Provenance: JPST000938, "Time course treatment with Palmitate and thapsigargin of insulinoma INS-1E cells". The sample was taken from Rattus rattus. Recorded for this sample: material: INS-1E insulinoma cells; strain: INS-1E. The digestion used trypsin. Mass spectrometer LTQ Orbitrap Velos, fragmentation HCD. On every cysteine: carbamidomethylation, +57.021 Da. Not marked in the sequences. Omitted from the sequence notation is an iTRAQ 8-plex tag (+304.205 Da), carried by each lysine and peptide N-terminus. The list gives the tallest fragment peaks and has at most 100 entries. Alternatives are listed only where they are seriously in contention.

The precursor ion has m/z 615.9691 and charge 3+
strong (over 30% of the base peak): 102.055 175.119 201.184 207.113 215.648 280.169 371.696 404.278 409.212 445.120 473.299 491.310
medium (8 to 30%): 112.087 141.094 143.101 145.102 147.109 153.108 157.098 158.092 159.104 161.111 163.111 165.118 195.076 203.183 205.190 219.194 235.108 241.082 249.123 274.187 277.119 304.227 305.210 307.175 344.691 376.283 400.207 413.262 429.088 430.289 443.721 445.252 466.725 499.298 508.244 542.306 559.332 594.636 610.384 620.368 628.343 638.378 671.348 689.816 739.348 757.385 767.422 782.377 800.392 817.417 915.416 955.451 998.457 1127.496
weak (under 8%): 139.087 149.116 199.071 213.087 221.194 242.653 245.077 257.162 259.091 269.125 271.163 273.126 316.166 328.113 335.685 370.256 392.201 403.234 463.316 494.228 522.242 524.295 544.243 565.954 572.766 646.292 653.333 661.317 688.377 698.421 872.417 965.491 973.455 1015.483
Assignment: VSFEM(ox)DEEERVR
Confidence: 99%
PTMs: oxidation on M5 | Formula: C70[13C]7H124N21[15N]O28S | Calculated mass: 1844.8881 Da | Error: -1.4 ppm | Protein match: MICOS complex subunit Mic25 (Chchd6, D4A7N1) | Residues: 12-23 | Stretches of unproven order: none
Explained peaks:
102.055: imm. E
112.087: imm. R-NH3
158.092: y1-NH3
175.119: y1
207.113: int(SF-CO)
215.648: y3 2+
235.108: int(SF)
241.082: int(EE-H2O)
245.077: int(DE)
249.123: int(FE-CO)
257.162: y2-NH3
259.091: int(EE)
271.163: y4-H2O 2+
274.187: y2
277.119: int(FE)
280.169: y4 2+
305.210: cleaved tag
335.685: y5-H2O 2+
344.691: y5 2+
376.283: a1
400.207: y6-H2O 2+
404.278: b1
409.212: y6 2+
413.262: y3-NH3
430.289: y3
463.316: a2
466.725: y7 2+
473.299: b2-H2O
491.310: b2
542.306: y4-NH3
544.243: int(EEER)
559.332: y4
594.636: p-CH4SO 3+
610.384: a3
620.368: b3-H2O
638.378: b3
671.348: y5-NH3
688.377: y5
767.422: b4
800.392: y6-NH3
817.417: y6
915.416: y7-NH3
965.491: b6-CH4SO
1015.483: y8-CH4SO